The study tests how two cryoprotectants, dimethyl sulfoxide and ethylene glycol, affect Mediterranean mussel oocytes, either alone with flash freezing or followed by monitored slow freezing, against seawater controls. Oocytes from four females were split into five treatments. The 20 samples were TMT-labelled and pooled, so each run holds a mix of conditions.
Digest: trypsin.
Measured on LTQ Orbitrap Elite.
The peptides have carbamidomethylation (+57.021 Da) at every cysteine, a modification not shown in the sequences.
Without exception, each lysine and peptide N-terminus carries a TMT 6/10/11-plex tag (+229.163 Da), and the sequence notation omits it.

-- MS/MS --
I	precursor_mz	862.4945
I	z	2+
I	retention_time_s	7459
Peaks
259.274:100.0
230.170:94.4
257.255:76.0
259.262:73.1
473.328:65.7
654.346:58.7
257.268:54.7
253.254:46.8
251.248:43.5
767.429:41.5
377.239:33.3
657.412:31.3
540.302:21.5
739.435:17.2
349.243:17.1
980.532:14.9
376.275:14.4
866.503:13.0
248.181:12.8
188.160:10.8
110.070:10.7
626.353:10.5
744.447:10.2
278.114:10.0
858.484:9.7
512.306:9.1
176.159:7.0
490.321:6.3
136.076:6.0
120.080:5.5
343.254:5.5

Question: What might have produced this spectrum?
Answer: FYNLVNSPSPK (0.99)

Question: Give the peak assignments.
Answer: {"120.080": "imm. F", "136.076": "imm. Y", "230.170": "whole tag", "349.243": "a1", "376.275": "y1", "377.239": "b1", "473.328": "y2", "512.306": "a2", "540.302": "b2", "626.353": "a3", "654.346": "b3", "657.412": "y4", "739.435": "a4", "744.447": "y5", "767.429": "b4", "858.484": "y6", "866.503": "b5", "980.532": "b6"}

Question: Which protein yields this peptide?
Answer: Extended synaptotagmin-2 (MGAL_10B067209, A0A8B6FLN2), residues 438 to 448 (shared; other genes: 1).